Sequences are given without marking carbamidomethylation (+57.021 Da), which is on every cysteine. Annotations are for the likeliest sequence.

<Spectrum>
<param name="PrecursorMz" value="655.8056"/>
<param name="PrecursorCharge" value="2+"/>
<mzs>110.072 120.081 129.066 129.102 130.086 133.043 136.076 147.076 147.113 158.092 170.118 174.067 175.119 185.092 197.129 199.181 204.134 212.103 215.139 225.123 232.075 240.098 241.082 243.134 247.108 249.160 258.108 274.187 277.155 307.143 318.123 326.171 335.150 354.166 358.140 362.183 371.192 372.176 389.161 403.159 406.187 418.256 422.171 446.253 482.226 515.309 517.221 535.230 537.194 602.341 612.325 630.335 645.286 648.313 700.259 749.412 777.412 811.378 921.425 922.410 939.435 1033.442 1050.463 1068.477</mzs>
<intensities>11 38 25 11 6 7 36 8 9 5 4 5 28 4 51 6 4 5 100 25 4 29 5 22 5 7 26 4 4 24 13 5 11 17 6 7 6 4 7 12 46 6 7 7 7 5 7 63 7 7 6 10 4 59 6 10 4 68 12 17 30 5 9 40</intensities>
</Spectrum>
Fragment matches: 133.043 immonium C(cam), 136.076 immonium Y, 158.092 y(1)-NH3, 175.119 y(1), 215.139 a(2), 225.123 b(2)-H2O, 232.075 int AC, 240.098 int EQ-H2O, 243.134 b(2), 249.160 int YI-CO, 258.108 int EQ, 277.155 int YI, 318.123 y(2)-NH3, 335.150 y(2), 354.166 b(3)-H2O, 371.192 int IEQ, 372.176 b(3), 389.161 y(3)-NH3, 406.187 y(3), 482.226 b(4)-H2O, 517.221 y(4)-H2O, 535.230 y(4), 645.286 b(5)-H2O, 648.313 y(5), 811.378 y(6), 921.425 y(7)-H2O, 922.410 y(7)-NH3, 939.435 y(7), 1050.463 y(8)-H2O, 1068.477 y(8)
Best hit: EIEQYIEACR
ID confidence: 0.99
Modifications: only the fixed ones | Monoisotopic mass: 1309.5973 Da | Precursor mass error: -0.5 ppm | Bond coverage: 8 of 9 | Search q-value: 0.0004 | Order not shown by the fragments: E1-I2

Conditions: The study covers Spodoptera frugiperda and Trichoplusia ni. Experimental condition: strain: Sf21; material: cells; extract: tryptic peptides, high pH reversed-phase prefractionated; method: MaxQuant Andromeda peak list, HCD FTMS. Enzyme: trypsin. Where isotope peaks gave a fragment's charge, it was converted to its singly charged m/z.